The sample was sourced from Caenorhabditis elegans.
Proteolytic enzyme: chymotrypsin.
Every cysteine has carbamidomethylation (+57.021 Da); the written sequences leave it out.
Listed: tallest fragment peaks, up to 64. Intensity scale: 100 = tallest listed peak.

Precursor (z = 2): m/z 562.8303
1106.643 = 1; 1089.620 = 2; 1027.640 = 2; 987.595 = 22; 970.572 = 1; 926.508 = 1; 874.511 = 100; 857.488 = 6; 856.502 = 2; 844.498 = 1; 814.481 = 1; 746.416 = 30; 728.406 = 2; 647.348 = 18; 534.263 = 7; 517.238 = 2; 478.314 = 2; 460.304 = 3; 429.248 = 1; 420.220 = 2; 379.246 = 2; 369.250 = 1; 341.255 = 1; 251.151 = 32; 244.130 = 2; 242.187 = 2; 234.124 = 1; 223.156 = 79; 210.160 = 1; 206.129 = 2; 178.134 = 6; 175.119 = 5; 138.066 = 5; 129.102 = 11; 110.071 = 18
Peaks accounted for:
* 175.12 = y1 +R
* 420.22 = y4 +SSA
* 534.26 = y5 +N
* 647.35 = y6 +I
* 746.42 = y7 +V
* 874.51 = y8 +K
* 987.60 = y9 +I
* 251.15 = b2 +HI
* 379.25 = b3 +K
* 478.31 = b4 +V
* 517.24 = y5-NH3
* 728.41 = y7-H2O
* 856.50 = y8-H2O
* 857.49 = y8-NH3
* 429.25 = y8-NH3++
* 970.57 = y9-NH3
* 460.30 = b4-H2O
* 223.16 = a2
* 242.19 = int IK
* 341.26 = int IKV
* 110.07 = imm. H
Matches:
- HIKVINSSAR | 99%
Molecular formula: C48H85N17O14
Calculated mass: 1123.6462 Da
Error: -0.1 ppm
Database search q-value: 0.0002
Cleavage: one end was not made by the enzyme